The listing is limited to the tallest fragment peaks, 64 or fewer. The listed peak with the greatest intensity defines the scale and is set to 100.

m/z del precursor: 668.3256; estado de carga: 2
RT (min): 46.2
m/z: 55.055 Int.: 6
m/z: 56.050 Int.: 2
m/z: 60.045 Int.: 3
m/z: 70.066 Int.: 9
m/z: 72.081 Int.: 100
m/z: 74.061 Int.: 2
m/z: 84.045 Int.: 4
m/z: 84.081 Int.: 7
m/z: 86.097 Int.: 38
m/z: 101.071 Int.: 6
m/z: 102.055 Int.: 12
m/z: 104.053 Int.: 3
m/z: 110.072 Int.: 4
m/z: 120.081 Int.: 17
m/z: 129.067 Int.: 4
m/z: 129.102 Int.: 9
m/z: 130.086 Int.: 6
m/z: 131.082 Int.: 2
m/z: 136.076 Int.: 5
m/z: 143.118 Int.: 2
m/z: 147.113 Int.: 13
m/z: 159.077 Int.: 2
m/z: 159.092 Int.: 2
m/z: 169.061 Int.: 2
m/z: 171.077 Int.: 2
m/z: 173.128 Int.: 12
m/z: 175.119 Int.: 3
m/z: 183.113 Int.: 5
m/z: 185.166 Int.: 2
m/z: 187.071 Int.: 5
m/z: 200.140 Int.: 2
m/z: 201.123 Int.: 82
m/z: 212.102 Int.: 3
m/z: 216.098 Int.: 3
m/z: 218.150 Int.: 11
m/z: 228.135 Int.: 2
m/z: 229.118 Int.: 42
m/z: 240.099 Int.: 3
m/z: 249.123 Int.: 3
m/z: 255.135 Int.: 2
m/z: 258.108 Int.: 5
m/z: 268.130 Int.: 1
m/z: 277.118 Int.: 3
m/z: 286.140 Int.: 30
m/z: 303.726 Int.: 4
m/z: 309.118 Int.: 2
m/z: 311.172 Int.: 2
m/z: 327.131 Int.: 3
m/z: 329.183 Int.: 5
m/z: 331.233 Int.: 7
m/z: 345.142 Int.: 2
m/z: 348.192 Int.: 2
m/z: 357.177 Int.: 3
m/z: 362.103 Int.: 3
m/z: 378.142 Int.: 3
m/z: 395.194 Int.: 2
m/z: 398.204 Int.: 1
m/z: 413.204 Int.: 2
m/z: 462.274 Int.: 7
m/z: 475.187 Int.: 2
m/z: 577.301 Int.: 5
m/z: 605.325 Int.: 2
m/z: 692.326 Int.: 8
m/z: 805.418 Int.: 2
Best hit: VEGASSIDDMLAK [0.99]
Modifications: none; Calculated mass: 1334.6388 Da; Bonds covered: 10 of 12; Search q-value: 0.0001; Protein match: 6-phosphogluconate dehydrogenase (FTRO_0030920, A0A3F3H2I4); Position in protein: 46-58; Precursor neutral mass: 1334.637 Da; Residues whose order the peaks leave open: V1-E2
Peak labels:
- 60.05: Imm-S
- 72.08: Imm-V
- 84.05: Imm-E-H2O
- 84.08: Imm-K-NH3
- 86.10: Imm-L/I
- 101.07: internal GA-CO
- 102.06: Imm-E
- 104.05: Imm-M
- 129.07: internal GA
- 129.10: y1-H2O
- 130.09: y1-NH3
- 131.08: internal AS-CO
- 147.11: y1
- 159.08: internal AS
- 169.06: internal EG-H2O
- 187.07: internal EG
- 200.14: y2-H2O
- 201.12: a2
- 216.10: internal GAS
- 218.15: y2
- 229.12: b2
- 240.10: internal EGA-H2O
- 258.11: internal EGA
- 268.13: b3-H2O
- 286.14: b3
- 329.18: a4
- 331.23: y3
- 345.14: internal EGAS
- 357.18: b4
- 362.10: internal DDM
- 462.27: y4
- 475.19: internal IDDM
- 577.30: y5
- 692.33: y6
- 805.42: y7

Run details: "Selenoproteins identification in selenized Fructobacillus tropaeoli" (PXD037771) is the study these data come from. Organism: Fructobacillus tropaeoli. Protease for the digest: trypsin. Precursors were fragmented using HCD; instrument: Q Exactive HF.